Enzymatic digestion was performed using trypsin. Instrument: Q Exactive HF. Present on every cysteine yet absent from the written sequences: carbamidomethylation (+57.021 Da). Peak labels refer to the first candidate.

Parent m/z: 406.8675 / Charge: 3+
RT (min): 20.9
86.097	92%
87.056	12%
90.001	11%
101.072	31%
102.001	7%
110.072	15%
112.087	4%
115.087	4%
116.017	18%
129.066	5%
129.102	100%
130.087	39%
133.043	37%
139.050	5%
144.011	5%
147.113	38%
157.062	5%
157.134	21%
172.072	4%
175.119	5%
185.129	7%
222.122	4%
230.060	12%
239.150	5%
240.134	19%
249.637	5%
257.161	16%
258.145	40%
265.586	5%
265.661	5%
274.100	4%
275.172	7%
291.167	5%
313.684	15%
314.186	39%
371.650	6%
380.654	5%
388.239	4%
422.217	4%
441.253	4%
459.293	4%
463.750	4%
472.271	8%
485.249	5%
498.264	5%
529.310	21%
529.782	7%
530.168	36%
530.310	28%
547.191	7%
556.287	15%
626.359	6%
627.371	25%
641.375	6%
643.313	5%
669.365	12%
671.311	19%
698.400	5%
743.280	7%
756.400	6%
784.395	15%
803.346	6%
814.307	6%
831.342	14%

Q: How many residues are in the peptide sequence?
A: 10 residues.

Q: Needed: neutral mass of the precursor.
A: (m/z − 1.00728) × 3 = 1217.581 Da.

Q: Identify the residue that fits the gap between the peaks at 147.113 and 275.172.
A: Gap of 128.059 observed, consistent with residue mass 128.059 for glutamine (Q).

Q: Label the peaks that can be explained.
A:
y1: 147.113
y2: 275.172
y4: 459.293
y8^2: 472.271
y9^2: 529.782
b4: 547.191
b4^2: 274.100
b6^2: 380.654
b7: 831.342
y1-H2O: 129.102
y1-NH3: 130.087
y2-H2O: 257.161
y2-NH3: 258.145
y8-NH3^2: 463.750
b4-NH3: 530.168
b4-NH3^2: 265.586
b6-NH3: 743.280
b6-H2O^2: 371.650
b7-NH3: 814.307
a1: 133.043
a7: 803.346
internal DRVN: 485.249
imm. L/I: 86.097
imm. N: 87.056
imm. Q: 101.072
imm. R-NH3: 112.087

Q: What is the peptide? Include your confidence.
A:
1. CDDRVNALQK (very strong)

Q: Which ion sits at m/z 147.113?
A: The ion observed at m/z 147.113 is y1. It represents the last residue (K), charge 1+.

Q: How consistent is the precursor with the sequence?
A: Referenced to the computed m/z of 406.8680, the error is -1.3 ppm.